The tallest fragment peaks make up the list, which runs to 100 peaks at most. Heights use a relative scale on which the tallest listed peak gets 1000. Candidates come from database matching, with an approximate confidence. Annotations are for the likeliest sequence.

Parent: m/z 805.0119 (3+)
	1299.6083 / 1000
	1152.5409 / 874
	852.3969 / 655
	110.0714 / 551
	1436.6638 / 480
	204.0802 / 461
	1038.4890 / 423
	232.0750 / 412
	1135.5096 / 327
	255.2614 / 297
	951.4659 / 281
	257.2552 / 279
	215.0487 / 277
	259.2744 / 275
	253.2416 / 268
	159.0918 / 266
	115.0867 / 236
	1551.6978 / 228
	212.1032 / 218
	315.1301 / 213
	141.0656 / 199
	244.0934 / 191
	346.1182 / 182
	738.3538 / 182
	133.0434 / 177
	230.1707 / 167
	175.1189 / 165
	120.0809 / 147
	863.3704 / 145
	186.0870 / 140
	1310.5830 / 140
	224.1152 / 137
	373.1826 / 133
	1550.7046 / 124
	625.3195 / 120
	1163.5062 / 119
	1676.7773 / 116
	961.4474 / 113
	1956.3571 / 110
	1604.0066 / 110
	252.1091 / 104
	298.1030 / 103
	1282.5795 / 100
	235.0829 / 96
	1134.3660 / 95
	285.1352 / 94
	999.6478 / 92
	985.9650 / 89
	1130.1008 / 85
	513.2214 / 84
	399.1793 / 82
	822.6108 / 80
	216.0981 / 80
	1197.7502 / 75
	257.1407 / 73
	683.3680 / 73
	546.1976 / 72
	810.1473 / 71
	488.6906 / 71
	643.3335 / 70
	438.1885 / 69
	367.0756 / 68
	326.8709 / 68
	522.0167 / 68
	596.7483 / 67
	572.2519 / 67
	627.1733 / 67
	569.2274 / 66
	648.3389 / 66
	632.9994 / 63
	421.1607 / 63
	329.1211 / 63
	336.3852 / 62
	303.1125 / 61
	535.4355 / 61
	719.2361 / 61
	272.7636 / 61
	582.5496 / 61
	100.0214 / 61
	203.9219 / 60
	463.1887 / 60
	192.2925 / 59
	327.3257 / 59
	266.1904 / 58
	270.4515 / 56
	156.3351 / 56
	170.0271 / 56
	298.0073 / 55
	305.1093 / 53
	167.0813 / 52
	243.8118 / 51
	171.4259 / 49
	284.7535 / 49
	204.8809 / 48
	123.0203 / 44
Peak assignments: 175.1189 = y1 +R | 738.3538 = y6 | 852.3969 = y7 +N | 951.4659 = y8 +V | 1038.4890 = y9 +S | 1152.5409 = y10 +N | 1299.6083 = y11 +F | 1436.6638 = y12 +H | 1550.7046 = y13 +N | 232.0750 = b2 +AC(+57.02) | 303.1125 = b3 +A | 546.1976 = b5 +NE | 373.1826 = y3-NH3 | 1135.5096 = y10-NH3 | 1282.5795 = y11-NH3 | 204.0802 = a2 | 186.0870 = int. AN | 216.0981 = int. NT | 224.1152 = int. NH-CO | 244.0934 = int. NE | 252.1091 = int. NH | 257.1407 = int. HF-CO | 285.1352 = int. HF | 315.1301 = int. ANE | 346.1182 = int. C(+57.02)AN | 399.1793 = int. NHF | 438.1885 = int. WNH | 513.2214 = int. NHFN | 569.2274 = int. MWNH | 110.0714 = Imm-H | 120.0809 = Imm-F | 133.0434 = Imm-C(cam) | 159.0918 = Imm-W | 1551.6978 = y13 13C
First choice: AC(+57.02)ANEMWNHFNSVNNSFNTR
P(correct): 99%
Could also be: none in contention
PTMs: carbamidomethylation on C2
Calculated monoisotopic mass: 2412.0124 Da
Error: +0.6 ppm
Share of listed intensity explained: 59%
Bond coverage: 12 of 19
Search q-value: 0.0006
Protein match: Tektin (MGAL_10B037938, A0A8B6HQ37)
Location: 325-344
Order taken from the database: A1-C2, N4-E5, M6-W7, N15-T19

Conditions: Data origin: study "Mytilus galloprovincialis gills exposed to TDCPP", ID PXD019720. Biological source: Mytilus galloprovincialis. The sample: run type: fraction series; material: gills; mixed conditions: control, solvent control (acetone) and TDCPP 10 µg/L at 7 and 28 days; extract: high pH reversed-phase peptide fraction; fraction: fraction 7. Peptides were generated by digestion with trypsin. MS/MS acquired on LTQ Orbitrap Elite.